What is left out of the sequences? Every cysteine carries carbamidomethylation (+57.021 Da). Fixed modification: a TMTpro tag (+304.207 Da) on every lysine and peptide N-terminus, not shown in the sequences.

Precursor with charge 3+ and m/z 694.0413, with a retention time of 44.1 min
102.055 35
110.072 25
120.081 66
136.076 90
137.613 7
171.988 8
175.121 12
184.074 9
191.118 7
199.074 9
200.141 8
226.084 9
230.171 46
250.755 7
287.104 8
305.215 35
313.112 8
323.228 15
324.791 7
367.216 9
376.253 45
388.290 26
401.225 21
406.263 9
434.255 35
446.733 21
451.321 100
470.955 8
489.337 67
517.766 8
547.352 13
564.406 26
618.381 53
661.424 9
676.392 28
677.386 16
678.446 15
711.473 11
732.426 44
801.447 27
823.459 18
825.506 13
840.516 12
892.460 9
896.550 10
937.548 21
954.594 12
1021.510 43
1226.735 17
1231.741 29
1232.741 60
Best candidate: AIENCEYAFNLK
Estimated confidence: 99%
Calculated monoisotopic mass: 2079.0956 Da | Error: +3.1 ppm | Explained intensity: 53% | Bonds covered: 11 of 11 | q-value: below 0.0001 | Protein match: Mothers against decapentaplegic homolog 2 (Smad2, Q62432) | Neutral mass: 2079.102 Da | Order taken from the database: none
Fragment assignments: y1 (451.321), immonium Y (136.076), b2 (489.337), immonium F (120.081), b3 (618.381), b1 (376.253), b4 (732.426), b6 (1021.510), whole tag (305.215), immonium E (102.055), y2 (564.406), y3 (678.446), y4 (825.506), y5 (896.550), b5 (892.460), y3-NH3 (661.424)

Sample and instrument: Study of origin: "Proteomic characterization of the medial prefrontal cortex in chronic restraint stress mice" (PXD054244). This one is from Mus musculus. The peptides come from proteins digested with trypsin. The measurements were made on Orbitrap Fusion Lumos.